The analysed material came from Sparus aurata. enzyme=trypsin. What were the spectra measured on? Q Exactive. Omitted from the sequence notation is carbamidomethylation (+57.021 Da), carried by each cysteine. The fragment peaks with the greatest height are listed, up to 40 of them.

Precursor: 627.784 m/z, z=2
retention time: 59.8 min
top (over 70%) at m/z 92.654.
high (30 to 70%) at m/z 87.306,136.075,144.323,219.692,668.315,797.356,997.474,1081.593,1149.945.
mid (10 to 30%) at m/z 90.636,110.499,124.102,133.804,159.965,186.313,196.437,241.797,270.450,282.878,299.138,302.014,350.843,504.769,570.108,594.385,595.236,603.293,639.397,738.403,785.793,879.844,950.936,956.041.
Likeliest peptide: CPSLEQYAMR
Reliability: 0.90
Matched intensity: 13%
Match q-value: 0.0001
Neutral mass: 1253.553 Da
Order not shown by the fragments: C1-P2, S3-L4, Q6-R10
Labelled peaks: 136.08 Imm-Y, 668.32 y5, 797.36 y6, 997.47 y8